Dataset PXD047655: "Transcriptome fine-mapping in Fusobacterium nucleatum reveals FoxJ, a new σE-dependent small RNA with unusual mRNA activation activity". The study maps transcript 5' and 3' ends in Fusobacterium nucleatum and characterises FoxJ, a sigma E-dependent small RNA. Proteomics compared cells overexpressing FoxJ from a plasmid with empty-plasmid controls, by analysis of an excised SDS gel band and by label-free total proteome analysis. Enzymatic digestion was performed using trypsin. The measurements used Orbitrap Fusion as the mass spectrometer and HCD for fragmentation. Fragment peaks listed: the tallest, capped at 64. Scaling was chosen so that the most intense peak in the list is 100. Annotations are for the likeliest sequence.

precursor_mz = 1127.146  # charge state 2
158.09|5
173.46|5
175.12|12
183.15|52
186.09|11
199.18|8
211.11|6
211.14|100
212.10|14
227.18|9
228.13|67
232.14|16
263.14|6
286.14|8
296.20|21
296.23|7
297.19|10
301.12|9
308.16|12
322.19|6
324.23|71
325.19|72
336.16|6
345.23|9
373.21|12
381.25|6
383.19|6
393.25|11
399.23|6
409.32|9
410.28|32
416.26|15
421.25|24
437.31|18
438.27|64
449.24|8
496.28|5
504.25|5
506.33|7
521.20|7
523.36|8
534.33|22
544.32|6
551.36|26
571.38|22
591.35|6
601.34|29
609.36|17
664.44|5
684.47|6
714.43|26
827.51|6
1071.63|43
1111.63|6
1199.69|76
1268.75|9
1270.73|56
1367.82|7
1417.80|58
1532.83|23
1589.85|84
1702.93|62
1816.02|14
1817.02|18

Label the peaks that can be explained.
y1-NH3: 158.09
y1: 175.12
internal PL-CO: 183.15
internal GQ: 186.09
internal LI-CO: 199.18
b2-NH3: 211.11
internal PL: 211.14
internal NP: 212.10
internal LI: 227.18
b2: 228.13
y2: 232.14
internal LGD: 286.14
a3: 297.19
b3-NH3: 308.16
internal PLI: 324.23
b3: 325.19
y3: 345.23
internal ILGD: 399.23
a4: 410.28
y4: 416.26
b4-NH3: 421.25
internal PLIL: 437.31
b4: 438.27
a5: 523.36
b5-NH3: 534.33
y5: 544.32
b5: 551.36
y6: 601.34
internal PLILGD: 609.36
b6: 664.44
y7: 714.43
y8: 827.51
y10: 1071.63
y11-NH3: 1111.63
y12: 1199.69
y13: 1270.73
y14: 1417.80
y15: 1532.83
y16: 1589.85
y17: 1702.93
y18: 1816.02
y18 M+1: 1817.02

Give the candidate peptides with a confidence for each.
INPLILGDFAAGPFILGQAIGR - 99%

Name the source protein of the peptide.
Phosphatidylglycerol--prolipoprotein diacylglyceryl transferase (lgt, Q8R6A3), residues 109 to 130.